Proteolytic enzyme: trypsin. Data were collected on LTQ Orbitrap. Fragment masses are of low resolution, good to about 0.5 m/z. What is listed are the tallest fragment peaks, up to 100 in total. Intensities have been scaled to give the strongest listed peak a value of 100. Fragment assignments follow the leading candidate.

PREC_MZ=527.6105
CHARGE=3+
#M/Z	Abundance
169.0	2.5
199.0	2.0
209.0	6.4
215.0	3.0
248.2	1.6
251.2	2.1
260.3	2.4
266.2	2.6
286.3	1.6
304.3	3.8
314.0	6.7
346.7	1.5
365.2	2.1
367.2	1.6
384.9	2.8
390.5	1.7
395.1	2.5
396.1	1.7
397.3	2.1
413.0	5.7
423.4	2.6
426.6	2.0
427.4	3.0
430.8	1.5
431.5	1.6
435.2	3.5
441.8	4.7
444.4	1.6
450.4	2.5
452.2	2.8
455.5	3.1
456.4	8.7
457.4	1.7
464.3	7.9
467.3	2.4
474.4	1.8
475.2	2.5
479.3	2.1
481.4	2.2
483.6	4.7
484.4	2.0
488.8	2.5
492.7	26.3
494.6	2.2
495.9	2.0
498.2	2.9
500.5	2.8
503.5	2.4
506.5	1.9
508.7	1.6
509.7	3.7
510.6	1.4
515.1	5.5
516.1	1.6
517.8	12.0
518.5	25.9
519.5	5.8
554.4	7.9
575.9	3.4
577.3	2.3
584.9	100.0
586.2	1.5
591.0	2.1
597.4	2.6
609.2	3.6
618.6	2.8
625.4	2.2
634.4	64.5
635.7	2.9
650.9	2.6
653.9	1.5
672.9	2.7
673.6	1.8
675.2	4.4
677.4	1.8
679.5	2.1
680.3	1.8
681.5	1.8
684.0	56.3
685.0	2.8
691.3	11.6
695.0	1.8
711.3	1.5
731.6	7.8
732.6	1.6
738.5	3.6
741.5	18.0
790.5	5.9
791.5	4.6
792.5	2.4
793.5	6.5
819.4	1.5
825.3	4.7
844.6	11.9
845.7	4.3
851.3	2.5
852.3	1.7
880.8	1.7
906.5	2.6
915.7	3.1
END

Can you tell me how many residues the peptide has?
The peptide is 14 residues long.

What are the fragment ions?
b2 (215.0), b3 (314.0), y12+++ (456.4), y3 (467.3), y8++ (492.7), y4 (554.4), y10++ (584.9), b6 (597.4), y11++ (634.4), y12++ (684.0), y5 (691.3), y13++ (741.5), y6 (790.5)

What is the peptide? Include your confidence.
VDVVLAGHVHSYER
Confidence: 99%

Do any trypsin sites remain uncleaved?
None were missed.